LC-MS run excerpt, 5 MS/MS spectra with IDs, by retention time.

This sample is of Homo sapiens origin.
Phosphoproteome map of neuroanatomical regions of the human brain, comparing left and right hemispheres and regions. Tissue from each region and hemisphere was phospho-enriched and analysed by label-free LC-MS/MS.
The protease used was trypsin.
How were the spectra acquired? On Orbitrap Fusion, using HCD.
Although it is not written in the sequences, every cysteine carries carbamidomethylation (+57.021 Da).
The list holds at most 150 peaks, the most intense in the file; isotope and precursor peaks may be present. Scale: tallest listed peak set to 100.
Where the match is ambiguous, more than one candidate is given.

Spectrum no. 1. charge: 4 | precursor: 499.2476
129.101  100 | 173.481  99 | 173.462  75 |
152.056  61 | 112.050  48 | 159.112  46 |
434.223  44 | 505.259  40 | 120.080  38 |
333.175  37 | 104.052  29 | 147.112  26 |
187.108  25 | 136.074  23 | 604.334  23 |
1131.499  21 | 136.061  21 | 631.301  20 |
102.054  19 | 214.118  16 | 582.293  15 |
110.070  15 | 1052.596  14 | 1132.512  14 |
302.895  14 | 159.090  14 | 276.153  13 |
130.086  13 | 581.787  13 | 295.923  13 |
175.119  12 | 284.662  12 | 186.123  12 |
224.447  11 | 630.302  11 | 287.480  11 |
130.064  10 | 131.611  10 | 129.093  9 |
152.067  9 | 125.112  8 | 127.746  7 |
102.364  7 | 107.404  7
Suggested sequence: MKGDYYRYLAEVATGEK
Certainty: 0.90
Explained intensity: 34%; Taxon: Homo sapiens; Neutral mass: 1992.961 Da; Order taken from the database: M1-A10, E11-V12
Fragment matches: 102.054: immonium E | 104.052: immonium M | 129.101: y1-H2O | 130.086: y1-NH3 | 136.074: immonium Y | 147.112: y1 | 276.153: y2 | 333.175: y3 | 434.223: y4 | 505.259: y5 | 631.301: b10 2+

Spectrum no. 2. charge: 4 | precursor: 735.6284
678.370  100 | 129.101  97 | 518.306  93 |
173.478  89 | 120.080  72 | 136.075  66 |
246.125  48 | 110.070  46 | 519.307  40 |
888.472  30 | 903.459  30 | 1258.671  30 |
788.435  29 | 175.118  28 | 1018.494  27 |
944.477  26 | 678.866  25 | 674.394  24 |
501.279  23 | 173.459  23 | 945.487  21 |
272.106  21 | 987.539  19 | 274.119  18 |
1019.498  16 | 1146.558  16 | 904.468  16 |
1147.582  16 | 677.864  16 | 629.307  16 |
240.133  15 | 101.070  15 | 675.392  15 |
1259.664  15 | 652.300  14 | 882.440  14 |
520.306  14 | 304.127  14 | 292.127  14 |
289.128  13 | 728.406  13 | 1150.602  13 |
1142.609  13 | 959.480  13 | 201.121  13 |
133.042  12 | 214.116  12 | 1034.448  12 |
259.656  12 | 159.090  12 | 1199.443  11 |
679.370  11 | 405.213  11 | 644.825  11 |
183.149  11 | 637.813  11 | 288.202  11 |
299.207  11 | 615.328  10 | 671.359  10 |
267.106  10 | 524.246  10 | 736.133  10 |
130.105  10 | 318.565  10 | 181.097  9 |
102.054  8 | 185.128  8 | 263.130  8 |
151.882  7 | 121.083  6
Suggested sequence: KCIGGVIFFHETLYQKDDNGVPFVR
Certainty: 0.90
Explained intensity: 50%; Taxon: Homo sapiens; Neutral mass: 2938.484 Da; Order taken from the database: K1-C2, I3-V6, H10-E11, T12-K16, G20-V21, P22-V24
Fragment matches: 101.070: immonium Q | 102.054: immonium E | 110.070: immonium H | 120.080: immonium F | 121.083: immonium F isotope | 133.042: immonium C(cam) | 136.075: immonium Y | 175.118: y1 | 214.116: internal GGV | 246.125: internal CI-CO | 259.656: y4 2+ | 267.106: internal HE | 272.106: b2-NH3 | 274.119: internal CI | 289.128: b2 | 292.127: internal YQ | 405.213: internal LYQ | 501.279: y4-NH3 | 518.306: y4 | 519.307: y4 isotope | 615.328: b6 | 629.307: y11-NH3 2+ | 644.825: b11 2+ | 674.394: y6 | 675.392: y6 isotope | 728.406: b7 | 788.435: y7 | 903.459: y8 | 904.468: y8 isotope | 959.480: y16 2+ | 1018.494: y9 | 1019.498: y9 isotope

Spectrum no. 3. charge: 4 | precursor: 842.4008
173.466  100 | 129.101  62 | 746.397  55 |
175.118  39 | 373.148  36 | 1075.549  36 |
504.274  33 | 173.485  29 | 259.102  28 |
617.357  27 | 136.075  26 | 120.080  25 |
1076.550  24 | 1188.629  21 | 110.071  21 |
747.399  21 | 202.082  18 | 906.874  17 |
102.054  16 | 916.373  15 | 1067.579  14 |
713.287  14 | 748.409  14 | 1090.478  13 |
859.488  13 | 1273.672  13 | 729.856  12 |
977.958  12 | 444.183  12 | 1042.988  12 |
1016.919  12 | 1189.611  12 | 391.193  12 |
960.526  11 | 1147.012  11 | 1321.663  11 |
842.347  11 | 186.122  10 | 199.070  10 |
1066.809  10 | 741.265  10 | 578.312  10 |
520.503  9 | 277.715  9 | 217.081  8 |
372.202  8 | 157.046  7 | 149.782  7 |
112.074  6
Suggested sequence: EDTEEHHLRDYFEEYGKIDTIEIITDR
Certainty: 0.90
Explained intensity: 48%; Taxon: Homo sapiens; Neutral mass: 3365.574 Da; Order taken from the database: E1-H6, H7-Y11, F12-K17, T25-D26
Fragment matches: 102.054: a1 | 110.071: immonium H | 120.080: immonium F | 136.075: immonium Y | 175.118: y1 | 186.122: internal GK | 217.081: a2 | 391.193: y3 | 504.274: y4 | 617.357: y5 | 713.287: b11 2+ | 741.265: b6 | 746.397: y6 | 747.399: y6 isotope | 748.409: y6 2nd isotope | 859.488: y7 | 906.874: b14-H2O 2+ | 960.526: y8 | 1016.919: b16-H2O 2+ | 1075.549: y9 | 1076.550: y9 isotope | 1188.629: y10

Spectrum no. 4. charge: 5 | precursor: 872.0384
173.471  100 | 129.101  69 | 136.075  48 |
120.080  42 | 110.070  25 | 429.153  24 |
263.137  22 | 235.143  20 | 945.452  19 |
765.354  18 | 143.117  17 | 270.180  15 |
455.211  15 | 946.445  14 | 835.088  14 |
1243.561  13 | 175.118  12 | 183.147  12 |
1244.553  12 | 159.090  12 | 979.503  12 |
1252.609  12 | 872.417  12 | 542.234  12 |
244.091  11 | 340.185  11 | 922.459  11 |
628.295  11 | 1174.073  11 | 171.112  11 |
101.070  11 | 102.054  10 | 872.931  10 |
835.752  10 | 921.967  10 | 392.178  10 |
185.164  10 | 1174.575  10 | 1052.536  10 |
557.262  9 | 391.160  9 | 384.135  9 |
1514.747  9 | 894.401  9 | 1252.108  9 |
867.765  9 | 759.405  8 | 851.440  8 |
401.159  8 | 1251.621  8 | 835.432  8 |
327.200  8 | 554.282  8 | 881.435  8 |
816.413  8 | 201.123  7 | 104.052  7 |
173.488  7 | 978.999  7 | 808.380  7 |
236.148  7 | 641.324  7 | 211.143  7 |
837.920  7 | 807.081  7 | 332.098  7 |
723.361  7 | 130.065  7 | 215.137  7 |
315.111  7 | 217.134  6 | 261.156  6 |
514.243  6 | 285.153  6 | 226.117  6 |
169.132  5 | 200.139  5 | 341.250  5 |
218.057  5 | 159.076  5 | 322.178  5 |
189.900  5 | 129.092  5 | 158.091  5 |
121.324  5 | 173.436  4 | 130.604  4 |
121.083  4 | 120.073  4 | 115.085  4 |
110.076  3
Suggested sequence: YVEPIEDVPCGNIVGLVGVDQFLVKTGTITTFEHAHNMR
Certainty: 0.90
Explained intensity: 43%; Taxon: Homo sapiens; Neutral mass: 4355.156 Da; Order taken from the database: Y1-V2, P4-V8, P9-L16, G18-L23, V24-K25, T26-I29, T30-F32, H36-M38
Fragment matches: 101.070: immonium Q | 102.054: immonium E | 104.052: immonium M | 110.070: immonium H | 120.080: immonium F | 121.083: immonium F isotope | 136.075: immonium Y | 158.091: y1-NH3 | 175.118: y1 | 235.143: a2 | 236.148: a2 isotope | 263.137: b2 | 270.180: internal IVG | 285.153: internal GNI | 315.111: internal PCG | 327.200: internal NIV | 332.098: internal CGN | 340.185: internal EPI | 341.250: internal LVK | 391.160: internal DQF | 392.178: b3 | 429.153: internal PCGN | 455.211: internal PIED | 542.234: internal PCGNI | 554.282: internal PIEDV | 557.262: y4 | 628.295: y5 | 765.354: y6 | 808.380: y14 2+ | 867.765: y23 3+ | 894.401: y7 | 921.967: y16 2+ | 945.452: b8 | 1243.561: y10 | 1251.621: y22 2+

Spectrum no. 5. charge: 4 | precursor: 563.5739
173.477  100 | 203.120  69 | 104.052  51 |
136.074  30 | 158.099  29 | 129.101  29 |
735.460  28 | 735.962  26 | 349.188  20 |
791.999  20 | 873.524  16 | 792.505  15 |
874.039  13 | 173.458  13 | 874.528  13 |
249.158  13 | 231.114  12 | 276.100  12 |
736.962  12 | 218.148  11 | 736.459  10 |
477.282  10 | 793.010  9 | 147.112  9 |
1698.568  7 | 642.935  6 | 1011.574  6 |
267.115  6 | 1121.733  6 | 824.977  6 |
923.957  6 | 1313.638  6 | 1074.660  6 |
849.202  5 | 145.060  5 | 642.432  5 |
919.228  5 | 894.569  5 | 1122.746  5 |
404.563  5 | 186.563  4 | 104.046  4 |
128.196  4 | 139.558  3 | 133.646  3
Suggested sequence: MVSGMYLGELVRLILVKMAK
Certainty: 0.90
Explained intensity: 57%; Taxon: Homo sapiens; Neutral mass: 2250.266 Da; Order taken from the database: M1-V2, S3-Y6, G8-E9, L10-V16
Fragment matches: 104.052: immonium M | 129.101: y1-H2O | 136.074: immonium Y | 145.060: internal SG | 147.112: y1 | 203.120: a2 | 218.148: y2 | 231.114: b2 | 276.100: internal SGM | 349.188: y3 | 477.282: y4 | 642.432: y11 2+ | 642.935: y11 2+ isotope | 735.460: y13 2+ | 735.962: y13 2+ isotope | 736.459: y13 2+ 2nd isotope | 736.962: y13 2+ 3rd isotope | 791.999: y14 2+ | 792.505: y14 2+ isotope | 793.010: y14 2+ 2nd isotope